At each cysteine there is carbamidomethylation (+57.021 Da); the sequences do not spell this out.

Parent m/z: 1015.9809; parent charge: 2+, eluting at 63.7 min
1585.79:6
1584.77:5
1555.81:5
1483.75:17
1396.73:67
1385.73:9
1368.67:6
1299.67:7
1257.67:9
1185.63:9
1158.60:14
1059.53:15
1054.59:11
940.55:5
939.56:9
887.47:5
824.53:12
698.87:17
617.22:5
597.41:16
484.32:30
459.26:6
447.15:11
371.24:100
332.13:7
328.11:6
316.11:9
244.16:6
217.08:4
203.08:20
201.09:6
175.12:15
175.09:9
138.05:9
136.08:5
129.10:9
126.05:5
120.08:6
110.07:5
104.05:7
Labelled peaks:
104.05 → imm M
175.09 → a2
175.12 → y1
201.09 → internal AE
203.08 → b2
217.08 → internal DT
316.11 → internal AED
332.13 → b3
371.24 → y3
447.15 → b4
484.32 → y4
597.41 → y5
617.22 → b6-H2O
698.87 → y12++
824.53 → y7
939.56 → y8
1054.59 → y9
1185.63 → y10
1299.67 → y11
1396.73 → y12
1483.75 → y13
Leading candidate: MAEDTSPNMN(+0.98)DNILLPVR
Reliability: 0.98
Molecular formula: C84H139N23O31S2
Calculated monoisotopic mass: 2029.9449 Da
Intensity explained: 74%
Taxon: Homo sapiens
Neutral mass: 2029.947 Da
Order not shown by the fragments: M1-A2, N12-I13, P16-V17

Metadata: Organism(s): Homo sapiens. Recorded for this sample: material: ejaculated spermatozoa. The digest was prepared with trypsin. The experiment used HCD for fragmentation.